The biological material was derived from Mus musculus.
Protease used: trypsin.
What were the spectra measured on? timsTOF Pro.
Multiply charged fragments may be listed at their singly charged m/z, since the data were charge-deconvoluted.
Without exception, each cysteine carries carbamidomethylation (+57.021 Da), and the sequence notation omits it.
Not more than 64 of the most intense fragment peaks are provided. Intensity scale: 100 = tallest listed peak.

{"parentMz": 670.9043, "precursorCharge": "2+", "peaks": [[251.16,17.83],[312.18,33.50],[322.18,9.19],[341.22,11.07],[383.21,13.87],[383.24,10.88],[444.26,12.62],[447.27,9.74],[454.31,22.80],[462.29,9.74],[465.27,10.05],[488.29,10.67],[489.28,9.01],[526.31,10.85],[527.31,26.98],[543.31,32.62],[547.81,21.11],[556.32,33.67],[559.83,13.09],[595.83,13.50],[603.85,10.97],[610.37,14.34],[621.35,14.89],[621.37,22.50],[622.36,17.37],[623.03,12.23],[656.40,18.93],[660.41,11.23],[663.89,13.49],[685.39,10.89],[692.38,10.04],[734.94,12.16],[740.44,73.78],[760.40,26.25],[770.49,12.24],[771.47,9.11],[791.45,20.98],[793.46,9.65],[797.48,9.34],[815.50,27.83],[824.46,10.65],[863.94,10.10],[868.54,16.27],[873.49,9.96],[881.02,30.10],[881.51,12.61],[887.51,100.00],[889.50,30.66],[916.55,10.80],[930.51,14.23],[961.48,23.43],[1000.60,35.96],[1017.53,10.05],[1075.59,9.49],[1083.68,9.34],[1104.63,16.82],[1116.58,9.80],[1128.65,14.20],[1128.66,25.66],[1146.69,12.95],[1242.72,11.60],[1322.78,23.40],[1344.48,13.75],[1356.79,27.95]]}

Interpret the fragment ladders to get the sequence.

Precursor record: m/z 670.9043 | charge 2+ | neutral mass 1339.794 Da.

y series, read from the C-terminus, beginning at water plus a proton (19.018):
y2 312.18: +293.16 = a gap consistent with H + R
y4 526.31: +214.13 = a gap consistent with L/I + T
y 740.44: +214.13 = a gap consistent with L/I + T
y 887.51: +147.07 = F
y 1000.60: +113.09 = L/I
y 1128.66: +128.06 = Q
Intact peptide (MH+) less the final y ion: 212.14 = a gap consistent with L/I + V

b-ion ladder, read starting at the N-terminus, from a single proton (1.007):
b 341.22: +340.21 = an unresolved gap
b 454.31: +113.09 = L/I
b 815.50: +361.19 = an unresolved gap
b 916.55: +101.05 = T
Step from the last b ion to MH+ less water: 406.24 = an unresolved gap

From b 916.55, y 312.18 and the neutral mass: 113.08 = L/I

What the steps support is (212.14 Da)QLF(214.13 Da)TL(293.16 Da); they leave the rest open. Leu and Ile weigh the same, so both are written L.

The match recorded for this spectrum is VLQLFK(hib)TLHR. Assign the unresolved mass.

212.14 Da is VL, whose residues add up to 212.152.
214.13 Da is K(hib), whose residues add up to 214.132.
293.16 Da is HR, whose residues add up to 293.160.
Calculated mass 1339.798 Da; observed 1339.794 Da.

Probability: 90%
Fragment matches: {"887.51": "y6", "740.44": "y5", "1000.60": "y7", "556.32": "y8-17(2+)", "312.18": "y2", "815.50": "b6", "1128.66": "y8", "454.31": "b4", "621.37": "y9(2+)", "444.26": "y6(2+)", "341.22": "b3", "526.31": "y4", "916.55": "b7", "797.48": "b6-18"}